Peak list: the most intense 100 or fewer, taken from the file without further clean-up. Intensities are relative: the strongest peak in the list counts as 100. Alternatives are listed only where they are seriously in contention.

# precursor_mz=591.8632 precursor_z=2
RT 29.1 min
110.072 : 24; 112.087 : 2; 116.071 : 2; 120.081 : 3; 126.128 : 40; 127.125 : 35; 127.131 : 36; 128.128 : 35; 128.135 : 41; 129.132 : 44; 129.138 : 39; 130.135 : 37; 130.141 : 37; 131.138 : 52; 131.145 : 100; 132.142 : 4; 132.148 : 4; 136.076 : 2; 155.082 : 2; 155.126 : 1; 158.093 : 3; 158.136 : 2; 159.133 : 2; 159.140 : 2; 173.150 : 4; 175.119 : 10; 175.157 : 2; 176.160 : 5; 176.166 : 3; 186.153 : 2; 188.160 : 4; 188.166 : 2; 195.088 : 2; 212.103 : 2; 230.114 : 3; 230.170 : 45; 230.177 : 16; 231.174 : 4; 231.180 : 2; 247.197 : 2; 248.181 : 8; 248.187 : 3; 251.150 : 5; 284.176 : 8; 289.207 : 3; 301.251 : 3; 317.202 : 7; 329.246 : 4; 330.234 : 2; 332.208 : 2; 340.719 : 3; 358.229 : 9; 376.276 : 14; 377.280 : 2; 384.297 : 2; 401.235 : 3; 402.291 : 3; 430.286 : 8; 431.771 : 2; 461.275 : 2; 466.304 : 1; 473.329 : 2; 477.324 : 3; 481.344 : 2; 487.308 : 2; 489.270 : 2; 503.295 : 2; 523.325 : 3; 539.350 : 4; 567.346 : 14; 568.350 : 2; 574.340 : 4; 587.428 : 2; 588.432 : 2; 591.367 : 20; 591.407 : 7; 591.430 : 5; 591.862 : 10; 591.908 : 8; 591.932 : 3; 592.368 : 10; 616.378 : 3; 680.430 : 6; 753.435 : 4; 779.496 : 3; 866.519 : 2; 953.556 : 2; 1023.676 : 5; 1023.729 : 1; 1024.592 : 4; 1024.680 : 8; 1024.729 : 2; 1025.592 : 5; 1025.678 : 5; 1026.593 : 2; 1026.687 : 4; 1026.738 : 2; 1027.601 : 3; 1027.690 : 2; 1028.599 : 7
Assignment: (+229.16)-SIHLVTQR
Posterior probability: 99%
Precursor mass error: +3.0 ppm
Source protein: Ral GTPase-activating protein subunit beta (RALGAPB, Q86X10)
Protein positions: 762-769
Order not shown by the fragments: T6-Q7
Assigned peaks: 175.119 (y1), 503.295 (y4), 616.378 (y5), 753.435 (y6), 866.519 (y7), 317.202 (b1), 430.286 (b2), 567.346 (b3), 680.430 (b4), 340.719 (b4^2+), 779.496 (b5), 158.093 (y1-NH3), 431.771 (b6-H2O^2+), 289.207 (a1), 402.291 (a2), 539.350 (a3), 591.862 (prec^2+), 110.072 (immonium H), 112.087 (immonium R-NH3), 230.170 (whole tag), 126.128 (reporter), 127.125 (reporter), 127.131 (reporter), 128.128 (reporter), 128.135 (reporter), 129.132 (reporter), 129.138 (reporter), 130.135 (reporter), 130.141 (reporter), 131.138 (reporter), 131.145 (reporter), 132.142 (reporter iso1), 132.148 (reporter iso1), 231.174 (whole tag iso1), 568.350 (b3 iso1), 592.368 (prec^2+ iso1)

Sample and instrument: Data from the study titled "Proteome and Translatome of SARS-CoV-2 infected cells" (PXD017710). The sample material stems from Homo sapiens. Proteins were cut into peptides with trypsin. Spectra were recorded on Q Exactive HF using HCD fragmentation.